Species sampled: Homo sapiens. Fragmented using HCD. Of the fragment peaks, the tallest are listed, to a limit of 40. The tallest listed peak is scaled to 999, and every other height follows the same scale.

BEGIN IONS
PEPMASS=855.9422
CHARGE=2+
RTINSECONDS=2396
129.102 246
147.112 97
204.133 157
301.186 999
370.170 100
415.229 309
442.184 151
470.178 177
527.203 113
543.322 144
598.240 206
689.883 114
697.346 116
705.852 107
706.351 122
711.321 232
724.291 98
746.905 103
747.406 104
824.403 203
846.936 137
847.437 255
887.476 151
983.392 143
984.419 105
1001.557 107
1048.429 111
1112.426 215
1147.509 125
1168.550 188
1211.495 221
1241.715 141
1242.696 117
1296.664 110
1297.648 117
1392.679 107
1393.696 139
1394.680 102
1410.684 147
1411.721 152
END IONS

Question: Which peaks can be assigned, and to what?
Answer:
y1: 147.11
y2: 204.13
y3: 301.19
y4: 415.23
y5: 543.32
y8: 887.48
y12: 1241.72
y13^2: 689.88
y15^2: 746.91
b5: 470.18
b6: 527.20
b7: 598.24
b8: 711.32
b9: 824.40
b12: 1168.55
b13: 1296.66
b14: 1410.68
b14^2: 705.85
y1-H2O: 129.10
b14-H2O: 1392.68
b14-NH3^2: 697.35
a5: 442.18
prec-H2O^2: 846.94
prec-NH3^2: 847.44
b14^2 isotope: 706.35
y15^2 isotope: 747.41

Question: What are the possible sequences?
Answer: SMGGHGALIC(cam)ALKNPGK, 0.99

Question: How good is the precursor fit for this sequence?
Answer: The error is -0.4 ppm, given a calculated m/z of 855.9425.

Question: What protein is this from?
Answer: S-formylglutathione hydrolase (ESD, P10768), residues 149 to 165.

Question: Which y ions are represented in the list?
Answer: y1, y2, y3, y4, y5, y8, y12, y13 and y15.